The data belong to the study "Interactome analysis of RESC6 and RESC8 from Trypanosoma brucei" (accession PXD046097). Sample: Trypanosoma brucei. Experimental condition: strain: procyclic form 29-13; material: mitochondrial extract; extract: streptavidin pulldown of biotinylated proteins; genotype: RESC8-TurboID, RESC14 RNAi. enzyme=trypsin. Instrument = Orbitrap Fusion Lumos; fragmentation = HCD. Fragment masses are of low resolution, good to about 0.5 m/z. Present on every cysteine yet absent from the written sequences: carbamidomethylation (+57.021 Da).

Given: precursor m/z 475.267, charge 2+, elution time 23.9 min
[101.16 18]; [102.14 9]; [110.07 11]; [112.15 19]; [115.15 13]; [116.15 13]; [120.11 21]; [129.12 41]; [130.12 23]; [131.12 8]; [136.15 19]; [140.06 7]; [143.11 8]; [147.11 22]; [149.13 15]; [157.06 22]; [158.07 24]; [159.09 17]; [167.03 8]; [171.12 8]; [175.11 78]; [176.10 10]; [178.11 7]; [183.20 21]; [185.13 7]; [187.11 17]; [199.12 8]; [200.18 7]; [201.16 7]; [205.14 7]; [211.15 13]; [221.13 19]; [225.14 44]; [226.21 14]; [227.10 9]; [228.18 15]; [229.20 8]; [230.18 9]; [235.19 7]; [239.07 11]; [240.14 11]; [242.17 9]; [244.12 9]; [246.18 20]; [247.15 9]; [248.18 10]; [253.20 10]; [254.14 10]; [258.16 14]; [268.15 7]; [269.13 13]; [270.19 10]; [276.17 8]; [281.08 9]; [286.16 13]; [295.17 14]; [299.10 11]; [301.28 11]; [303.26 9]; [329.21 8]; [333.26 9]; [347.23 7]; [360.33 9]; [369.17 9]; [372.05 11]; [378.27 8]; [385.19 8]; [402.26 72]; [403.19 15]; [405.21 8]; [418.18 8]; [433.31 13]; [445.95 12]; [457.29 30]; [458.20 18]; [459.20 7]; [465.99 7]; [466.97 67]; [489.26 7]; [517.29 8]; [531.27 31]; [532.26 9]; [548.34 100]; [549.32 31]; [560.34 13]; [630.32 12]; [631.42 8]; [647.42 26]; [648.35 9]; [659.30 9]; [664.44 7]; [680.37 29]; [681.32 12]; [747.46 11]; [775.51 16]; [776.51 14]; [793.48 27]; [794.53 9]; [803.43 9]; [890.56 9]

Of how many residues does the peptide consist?
Its length is 7 residues.

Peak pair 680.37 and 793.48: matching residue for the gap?
Observed 113.11, residue mass 113.08, matched to leucine or isoleucine (L/I).

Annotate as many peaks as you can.
y1 +R (175.11), y2 +Q (303.26), y3 +V (402.26), y4 +D (517.29), y5 +Y (680.37), y6 +I (793.48), b2 +RI (270.19), b3 +Y (433.31), b4 +D (548.34), b5 +V (647.42), b6 +Q (775.51), y2-NH3 (286.16), y3-NH3 (385.19), b2-NH3 (253.20), b4-NH3 (531.27), b5-NH3 (630.32), a1 (129.12), a2 (242.17), a3 (405.21), imm. Y (136.15), y3 13C (403.19), b4-NH3 13C (532.26), b4 13C (549.32), b5 13C (648.35), y5 13C (681.32), y6 13C (794.53)

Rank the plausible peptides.
* RIYDVQR (prob. 0.99)

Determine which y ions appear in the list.
y1, y2, y3, y4, y5 and y6.

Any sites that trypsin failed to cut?
Cleavage was missed after R1, for a total of 1.